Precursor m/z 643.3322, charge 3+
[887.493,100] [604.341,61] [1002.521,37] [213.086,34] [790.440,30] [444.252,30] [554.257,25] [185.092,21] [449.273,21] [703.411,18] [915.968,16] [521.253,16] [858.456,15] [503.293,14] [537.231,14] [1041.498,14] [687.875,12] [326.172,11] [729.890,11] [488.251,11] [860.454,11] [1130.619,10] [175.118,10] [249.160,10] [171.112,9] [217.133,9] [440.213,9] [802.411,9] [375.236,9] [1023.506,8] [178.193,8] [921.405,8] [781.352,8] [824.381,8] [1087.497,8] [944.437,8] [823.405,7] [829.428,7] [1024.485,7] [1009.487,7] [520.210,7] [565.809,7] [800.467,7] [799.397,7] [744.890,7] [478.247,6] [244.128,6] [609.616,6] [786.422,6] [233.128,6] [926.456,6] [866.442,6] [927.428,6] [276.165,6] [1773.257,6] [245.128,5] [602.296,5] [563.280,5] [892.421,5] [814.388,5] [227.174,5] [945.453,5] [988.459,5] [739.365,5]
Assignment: PDLNNPFKDPSVTQVTR, probability 99%
Modified residues: none; Formula: C84H134N24O28; Calculated monoisotopic mass: 1926.9799 Da; Source protein: Secretory carrier-associated membrane protein 1 (SCAMP1, O15126); Protein positions: 12-28; Cleavage: one end was not made by the enzyme
Marked peaks:
y1 175.118
y2 276.165
y3 375.236
y4 503.293
y5 604.341
y6 703.411
y7 790.440
y8 887.493
y8++ 444.252
y9 1002.521
y10 1130.619
y10++ 565.809
y12++ 687.875
y13++ 744.890
y15++ 858.456
y16++ 915.968
b2 213.086
b3 326.172
b4 440.213
b5 554.257
b9 1041.498
b9++ 521.253
b5-NH3 537.231
b7-NH3 781.352
b9-NH3 1024.485
a2 185.092
PF-CO internal 217.133
KD internal 244.128
PF internal 245.128
PFKD internal 488.251

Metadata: The origin of the sample is Homo sapiens. Sample conditions: material: retinal pigment epithelium, organelle-enriched fraction; clinical group: early AMD (Minnesota Grading System stage 2). Enzymatic digestion was performed using trypsin. Note that the instrument was Orbitrap Fusion Lumos.